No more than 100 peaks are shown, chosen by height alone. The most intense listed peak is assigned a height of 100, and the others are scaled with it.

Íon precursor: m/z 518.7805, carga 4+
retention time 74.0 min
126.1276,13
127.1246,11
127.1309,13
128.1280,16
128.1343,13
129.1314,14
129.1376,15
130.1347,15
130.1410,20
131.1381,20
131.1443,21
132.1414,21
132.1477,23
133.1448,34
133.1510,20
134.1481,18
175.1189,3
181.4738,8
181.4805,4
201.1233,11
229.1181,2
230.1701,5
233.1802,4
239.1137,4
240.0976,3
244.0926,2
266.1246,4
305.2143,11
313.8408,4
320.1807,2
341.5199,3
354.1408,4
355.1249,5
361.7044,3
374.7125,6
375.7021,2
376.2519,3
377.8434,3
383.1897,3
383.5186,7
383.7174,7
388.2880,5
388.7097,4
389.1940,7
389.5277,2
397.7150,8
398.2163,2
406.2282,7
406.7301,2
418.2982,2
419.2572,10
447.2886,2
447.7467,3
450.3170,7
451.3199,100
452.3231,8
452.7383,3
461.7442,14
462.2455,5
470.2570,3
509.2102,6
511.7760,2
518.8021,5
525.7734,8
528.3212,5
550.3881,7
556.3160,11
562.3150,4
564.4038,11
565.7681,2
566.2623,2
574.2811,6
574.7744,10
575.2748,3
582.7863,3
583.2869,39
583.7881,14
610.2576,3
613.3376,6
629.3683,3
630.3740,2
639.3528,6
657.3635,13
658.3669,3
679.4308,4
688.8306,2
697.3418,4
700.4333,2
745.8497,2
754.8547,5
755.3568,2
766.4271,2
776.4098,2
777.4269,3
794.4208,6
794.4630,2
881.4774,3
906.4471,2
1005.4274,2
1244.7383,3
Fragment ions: tag reporter at 126.1276, tag reporter at 127.1246, tag reporter at 127.1309, tag reporter at 128.1280, tag reporter at 128.1343, tag reporter at 129.1314, tag reporter at 129.1376, tag reporter at 130.1347, tag reporter at 130.1410, tag reporter at 131.1381, tag reporter at 131.1443, tag reporter at 132.1414, tag reporter at 132.1477, tag reporter at 133.1448, tag reporter at 133.1510, tag reporter at 134.1481, int(DI-CO) at 201.1233, int(DI) at 229.1181, int(HT) at 239.1137, int(QD) at 244.0926, int(HQ) at 266.1246, tag ion at 305.2143, b3-H2O++ at 320.1807, b4-H2O++ at 388.7097, b7+++ at 389.1940, b7+++ isotope at 389.5277, b4++ at 397.7150, b4++ isotope at 398.2163, b1 at 419.2572, y1 at 451.3199, y1 isotope at 452.3231, b5-H2O++ at 452.7383, b5++ at 461.7442, b5++ isotope at 462.2455, int(HQQD) at 509.2102, b6++ at 525.7734, a2 at 528.3212, b2 at 556.3160, y2 at 564.4038, b7-H2O++ at 574.2811, b7-NH3++ at 574.7744, b7-NH3++ isotope at 575.2748, b7++ at 583.2869, b7++ isotope at 583.7881, a3 at 629.3683, a3 isotope at 630.3740, b3-H2O at 639.3528, b3 at 657.3635, b3 isotope at 658.3669, y3 at 679.4308, b9-NH3++ at 688.8306, b9++ at 697.3418, b10-H2O++ at 745.8497, b10++ at 754.8547, b10++ isotope at 755.3568, a4 at 766.4271, b4-H2O at 776.4098, y4-NH3 at 777.4269, b4 at 794.4208, y4 at 794.4630
Best hit: (tmtpro)-NHTHQQDIDDLK(tmtpro)
Match probability: 0.99
Chemical formula: C76[13C]14H144N22[15N]4O29 | Backbone bonds with an ion: 11 of 11 | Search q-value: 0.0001 | Observed mass: 2071.093 Da | Order not shown by the fragments: none

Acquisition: The study's record names Homo sapiens and Mus musculus. Recorded for this sample: run type: fraction series; material: hippocampus; tmt channels: wild type and Crbn knockout mice (4 each); fraction: 14. Proteolytic enzyme: trypsin. Acquisition details: instrument Orbitrap Eclipse, fragmentation HCD.